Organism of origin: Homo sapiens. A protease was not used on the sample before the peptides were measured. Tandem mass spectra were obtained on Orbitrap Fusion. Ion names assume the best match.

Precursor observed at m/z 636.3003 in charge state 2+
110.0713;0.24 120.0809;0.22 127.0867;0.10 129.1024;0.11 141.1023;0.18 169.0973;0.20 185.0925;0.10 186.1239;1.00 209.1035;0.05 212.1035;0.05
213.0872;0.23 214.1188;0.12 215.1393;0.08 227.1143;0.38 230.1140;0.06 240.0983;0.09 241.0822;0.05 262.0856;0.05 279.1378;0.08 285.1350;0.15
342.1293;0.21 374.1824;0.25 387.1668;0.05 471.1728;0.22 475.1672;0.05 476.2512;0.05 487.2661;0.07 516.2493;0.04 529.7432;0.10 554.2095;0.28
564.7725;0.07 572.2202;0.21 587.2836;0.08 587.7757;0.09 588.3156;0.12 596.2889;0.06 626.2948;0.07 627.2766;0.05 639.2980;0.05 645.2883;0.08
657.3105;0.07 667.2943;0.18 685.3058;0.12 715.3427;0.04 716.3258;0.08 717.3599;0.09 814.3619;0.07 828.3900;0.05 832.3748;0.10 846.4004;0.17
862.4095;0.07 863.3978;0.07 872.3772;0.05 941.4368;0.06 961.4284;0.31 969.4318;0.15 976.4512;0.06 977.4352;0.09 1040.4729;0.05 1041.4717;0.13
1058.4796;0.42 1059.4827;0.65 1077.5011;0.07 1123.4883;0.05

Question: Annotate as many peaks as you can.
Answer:
- y2, 227.1143
- y3, 374.1824
- y4, 487.2661
- y5, 588.3156
- y6, 717.3599
- y7, 846.4004
- y8, 961.4284
- y9, 1058.4796
- y9²⁺, 529.7432
- b2, 214.1188
- y2-H2O, 209.1035
- y7-H2O, 828.3900
- y9-H2O, 1040.4729
- a2, 186.1239
- internal-PD-CO, 185.0925
- internal-PD, 213.0872
- internal-TI, 215.1393
- internal-FH, 285.1350
- internal-PDE, 342.1293
- internal-PDEE, 471.1728
- internal-DEET, 475.1672
- internal-PDEET, 572.2202
- internal-PDEETI, 685.3058
- imm H, 110.0713
- imm F, 120.0809

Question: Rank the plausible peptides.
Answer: NVPDEETIFHA (confidence 99%)

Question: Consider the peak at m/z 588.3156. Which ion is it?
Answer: m/z 588.3156 = y5; the last 5 residues (TIFHA), charge 1+.

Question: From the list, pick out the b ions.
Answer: b2.